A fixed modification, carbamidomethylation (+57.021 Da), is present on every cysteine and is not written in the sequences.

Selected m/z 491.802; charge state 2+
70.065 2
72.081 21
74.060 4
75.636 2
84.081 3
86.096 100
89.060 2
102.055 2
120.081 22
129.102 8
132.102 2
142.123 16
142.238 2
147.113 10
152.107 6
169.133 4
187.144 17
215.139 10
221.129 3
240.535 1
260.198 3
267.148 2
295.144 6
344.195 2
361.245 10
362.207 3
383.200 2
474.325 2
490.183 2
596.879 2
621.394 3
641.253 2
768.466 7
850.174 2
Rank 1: LTFFITIK (confident, 99%)
Mods: none | Theoretical neutral mass: 981.5899 Da | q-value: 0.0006 | Observed mass: 981.589 Da | Residues whose order the peaks leave open: L1-T2
Matched peaks: immonium T at 74.060, immonium K-NH3 at 84.081, immonium L/I at 86.096, immonium F at 120.081, y1-H2O at 129.102, y1 at 147.113, a2 at 187.144, b2 at 215.139, y2 at 260.198, internal-FF-CO at 267.148, internal-FF at 295.144, b3-H2O at 344.195, y3 at 361.245, b3 at 362.207, y4 at 474.325, y5 at 621.394, y6 at 768.466

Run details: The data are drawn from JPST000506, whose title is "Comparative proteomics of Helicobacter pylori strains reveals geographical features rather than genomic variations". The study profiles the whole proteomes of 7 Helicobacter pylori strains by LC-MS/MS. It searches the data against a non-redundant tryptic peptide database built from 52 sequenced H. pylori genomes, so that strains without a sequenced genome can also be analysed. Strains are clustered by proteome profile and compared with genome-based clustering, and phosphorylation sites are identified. The sample: organism: Helicobacter pylori. Peptides were generated by digestion with trypsin.